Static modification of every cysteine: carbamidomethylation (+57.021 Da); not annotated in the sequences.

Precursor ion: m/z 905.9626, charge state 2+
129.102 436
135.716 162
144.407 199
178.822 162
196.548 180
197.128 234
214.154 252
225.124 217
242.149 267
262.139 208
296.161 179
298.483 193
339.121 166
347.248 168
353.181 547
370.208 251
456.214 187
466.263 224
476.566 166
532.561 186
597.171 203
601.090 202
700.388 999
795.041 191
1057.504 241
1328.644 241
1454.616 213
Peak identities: y2 +KD = 262.139; y6 = 700.388; y9 +NQD = 1057.504; y12 +AAE = 1328.644; b2 +QL = 242.149; b3 +Q = 370.208; b2-NH3 = 225.124; b3-NH3 = 353.181; b4-NH3 = 466.263; a2 = 214.154
What it could be: {"QLQLAAENQDPEVLKD": 0.90}
PTMs: none | Error: -0.1 ppm | Explained intensity: 50% | Backbone bonds with an ion: 6 of 15 | Measured neutral mass: 1809.911 Da | Order not fixed by the main ion series: Q1-L2, A5-E7, N8-D10, P11-L14, K15-D16

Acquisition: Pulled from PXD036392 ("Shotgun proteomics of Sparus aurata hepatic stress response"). Taxonomy: Sparus aurata. Sample details: material: liver; trial: net handling; time: 45 days. The peptides result from digestion with trypsin. MS used: Q Exactive.